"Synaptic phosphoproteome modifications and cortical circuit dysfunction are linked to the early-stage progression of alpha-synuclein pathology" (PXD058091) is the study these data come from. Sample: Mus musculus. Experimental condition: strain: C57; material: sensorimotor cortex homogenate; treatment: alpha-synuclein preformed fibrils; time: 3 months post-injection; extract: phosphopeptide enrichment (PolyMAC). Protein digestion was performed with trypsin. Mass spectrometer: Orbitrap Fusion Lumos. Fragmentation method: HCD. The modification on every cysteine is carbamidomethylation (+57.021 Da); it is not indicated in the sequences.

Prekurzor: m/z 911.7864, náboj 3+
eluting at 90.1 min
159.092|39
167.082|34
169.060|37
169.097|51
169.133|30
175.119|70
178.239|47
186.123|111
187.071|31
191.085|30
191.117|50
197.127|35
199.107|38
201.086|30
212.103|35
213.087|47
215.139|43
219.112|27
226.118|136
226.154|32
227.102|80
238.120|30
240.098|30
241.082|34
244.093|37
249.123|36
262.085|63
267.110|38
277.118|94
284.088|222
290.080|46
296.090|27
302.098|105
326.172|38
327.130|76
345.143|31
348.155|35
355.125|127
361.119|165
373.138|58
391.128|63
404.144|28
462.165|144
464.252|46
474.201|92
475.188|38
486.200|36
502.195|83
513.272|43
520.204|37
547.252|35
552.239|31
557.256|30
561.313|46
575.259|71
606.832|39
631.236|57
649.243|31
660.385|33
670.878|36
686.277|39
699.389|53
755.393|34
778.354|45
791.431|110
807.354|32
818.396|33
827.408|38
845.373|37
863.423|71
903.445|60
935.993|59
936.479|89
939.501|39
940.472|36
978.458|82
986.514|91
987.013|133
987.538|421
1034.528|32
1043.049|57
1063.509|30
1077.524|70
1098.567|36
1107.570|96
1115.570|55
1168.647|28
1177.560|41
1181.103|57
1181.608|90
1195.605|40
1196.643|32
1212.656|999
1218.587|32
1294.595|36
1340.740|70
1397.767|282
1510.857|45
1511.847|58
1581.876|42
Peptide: EGDAFELTCEAIGKPQPVMVTWVR
Match confidence: 99%
Could also be: none in contention
Chemical formula: C121H189N31O37S2
Theoretical neutral mass: 2732.3302 Da
Bond coverage: 17 of 23
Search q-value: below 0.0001
From protein: Cell adhesion molecule 1 (Cadm1, Q8R5M8)
Protein's organism: Mus musculus
Neutral mass: 2732.337 Da
Ions assigned:
W immonium	159.092
b2-H2O	169.060
internal PV-CO	169.133
y1	175.119
internal GK	186.123
b2	187.071
internal AF-CO	191.117
internal PV	197.127
internal EA	201.086
internal LT	215.139
internal AF	219.112
internal PQ	226.118
internal KP	226.154
internal GDA	244.093
internal FE-CO	249.123
internal TC	262.085
internal FE	277.118
b3-H2O	284.088
internal CE	290.080
b3	302.098
a4	345.143
internal AFE	348.155
b4-H2O	355.125
internal CEA	361.119
b4	373.138
internal TCE	391.128
internal TCEA	462.165
internal CEAI	474.201
b5-H2O	502.195
b5	520.204
y4	561.313
y10(2+)	606.832
b6-H2O	631.236
b6	649.243
y5	660.385
y11(2+)	670.878
y12(2+)	699.389
y6	791.431
b8-H2O	845.373
y16(2+)	935.993
y17(2+)	986.514
y17(2+) iso1	987.013
y8	987.538
y18-NH3(2+)	1034.528
y18(2+)	1043.049
y9-NH3	1098.567
y19(2+)	1107.570
y20(2+)	1181.103
y20(2+) iso1	1181.608
y10	1212.656
y11	1340.740
y12	1397.767
y13	1510.857
y14	1581.876